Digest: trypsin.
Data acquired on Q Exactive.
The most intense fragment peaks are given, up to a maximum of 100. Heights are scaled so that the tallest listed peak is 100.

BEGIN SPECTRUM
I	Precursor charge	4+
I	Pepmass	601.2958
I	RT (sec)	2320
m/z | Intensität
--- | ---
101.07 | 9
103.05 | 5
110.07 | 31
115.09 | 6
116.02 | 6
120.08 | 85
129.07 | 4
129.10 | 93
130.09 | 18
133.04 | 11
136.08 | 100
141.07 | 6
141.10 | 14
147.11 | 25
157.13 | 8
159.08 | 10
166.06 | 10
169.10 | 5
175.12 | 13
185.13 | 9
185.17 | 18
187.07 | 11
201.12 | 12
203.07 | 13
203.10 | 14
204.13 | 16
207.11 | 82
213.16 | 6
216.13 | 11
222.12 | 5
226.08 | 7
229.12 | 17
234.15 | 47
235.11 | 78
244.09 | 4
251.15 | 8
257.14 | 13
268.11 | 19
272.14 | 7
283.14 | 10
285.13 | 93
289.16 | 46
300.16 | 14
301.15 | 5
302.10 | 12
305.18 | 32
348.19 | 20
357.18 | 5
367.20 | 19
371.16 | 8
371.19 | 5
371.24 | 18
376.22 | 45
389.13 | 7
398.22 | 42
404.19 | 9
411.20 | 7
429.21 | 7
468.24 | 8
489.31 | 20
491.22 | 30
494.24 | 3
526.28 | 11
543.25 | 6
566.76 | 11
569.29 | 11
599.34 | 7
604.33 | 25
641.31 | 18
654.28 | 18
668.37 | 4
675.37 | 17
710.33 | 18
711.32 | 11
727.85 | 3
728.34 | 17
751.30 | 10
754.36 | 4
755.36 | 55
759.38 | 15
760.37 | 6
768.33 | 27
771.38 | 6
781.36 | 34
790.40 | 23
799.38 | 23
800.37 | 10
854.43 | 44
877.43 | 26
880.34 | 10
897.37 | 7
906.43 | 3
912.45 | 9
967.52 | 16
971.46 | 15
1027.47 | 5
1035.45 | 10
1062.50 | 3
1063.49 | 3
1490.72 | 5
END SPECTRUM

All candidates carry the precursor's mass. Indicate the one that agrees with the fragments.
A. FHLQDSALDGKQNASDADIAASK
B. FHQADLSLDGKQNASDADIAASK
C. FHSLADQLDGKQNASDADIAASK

It's A: FHLQDSALDGKQNASDADIAASK. Compare the matched b and y ions: 19 for A, 16 for B and 16 for C.

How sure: 0.99
Identified fragments: imm. Q 101.07, imm. H 110.07, imm. F 120.08, y1-18 129.10, y1-17 130.09, y1 147.11, y2-18 216.13, y2 234.15, a2 257.14, b2 285.13, int. ALD 300.16, int. DGK 301.15, int. DAD 302.10, y3 305.18, int. LQD 357.18, int. ADIA 371.19, y4 376.22, int. SDAD 389.13, b3 398.22, int. DGKQ 429.21, y5 489.31, int. HLQD 494.24, b4 526.28, y6 604.33, b5 641.31, y7 675.37, b6-18 710.33, b6-17 711.32, b13^2 727.85, b6 728.34, b14-18^2 754.36, a7 771.38, b7-18 781.36, y8 790.40, b7 799.38, y9 877.43, b8 912.45, y11 1062.50, y15 1490.72
Likely co-fragmented peptide: AYLVGETTYGK, charge 2, m/z 601.31; its peaks: y2 204.13, b2 235.11, b3 348.19, y3 367.20, y4 468.24, y5 569.29, y7 755.36, y8 854.43, y9 967.52